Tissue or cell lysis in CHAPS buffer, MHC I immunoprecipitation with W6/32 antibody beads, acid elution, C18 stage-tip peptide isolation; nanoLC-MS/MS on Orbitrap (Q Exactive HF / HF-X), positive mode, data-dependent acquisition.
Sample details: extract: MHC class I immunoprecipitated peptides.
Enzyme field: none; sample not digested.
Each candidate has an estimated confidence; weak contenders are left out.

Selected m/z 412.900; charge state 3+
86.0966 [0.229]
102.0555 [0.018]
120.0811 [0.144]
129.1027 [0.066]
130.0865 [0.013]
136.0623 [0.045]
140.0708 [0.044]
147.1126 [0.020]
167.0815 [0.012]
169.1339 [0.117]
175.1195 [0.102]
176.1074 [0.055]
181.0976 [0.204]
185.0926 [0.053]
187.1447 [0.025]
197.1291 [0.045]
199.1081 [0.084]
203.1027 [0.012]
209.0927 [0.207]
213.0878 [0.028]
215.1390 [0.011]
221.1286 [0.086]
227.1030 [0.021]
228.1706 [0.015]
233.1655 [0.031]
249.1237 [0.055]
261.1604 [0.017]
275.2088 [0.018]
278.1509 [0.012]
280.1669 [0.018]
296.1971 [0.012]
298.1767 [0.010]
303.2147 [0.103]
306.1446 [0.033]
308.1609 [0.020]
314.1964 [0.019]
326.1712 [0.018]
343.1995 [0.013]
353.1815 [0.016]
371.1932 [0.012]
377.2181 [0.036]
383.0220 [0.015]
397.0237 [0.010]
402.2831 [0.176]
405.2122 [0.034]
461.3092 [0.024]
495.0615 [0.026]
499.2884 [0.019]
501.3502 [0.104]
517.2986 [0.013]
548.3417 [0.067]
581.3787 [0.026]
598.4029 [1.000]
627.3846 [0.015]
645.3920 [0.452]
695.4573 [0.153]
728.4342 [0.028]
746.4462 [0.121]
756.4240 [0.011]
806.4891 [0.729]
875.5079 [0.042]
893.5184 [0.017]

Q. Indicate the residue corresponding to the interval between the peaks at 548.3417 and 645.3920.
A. The gap is 97.0503, which matches proline (P), residue mass 97.0528.

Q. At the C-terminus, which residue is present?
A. It is lysine (K).

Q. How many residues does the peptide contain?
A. The peptide is 11 residues long.

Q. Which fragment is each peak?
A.
147.1126 → y1
275.2088 → y2
461.3092 → y4
548.3417 → y5
645.3920 → y6
746.4462 → y7
893.5184 → y8
129.1027 → y1-18
130.0865 → y1-17
627.3846 → y6-18
314.1964 → y6-18^2
728.4342 → y7-18
875.5079 → y8-18
213.0878 → b2-18
326.1712 → b3-18
102.0555 → a1
203.1027 → a2
371.1932 → internal PSSV
499.2884 → internal PSSVK
86.0966 → imm(L/I)
120.0811 → imm(F)

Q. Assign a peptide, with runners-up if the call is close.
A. ETIFTPSSVKK
Confidence in the match: very strong, 99%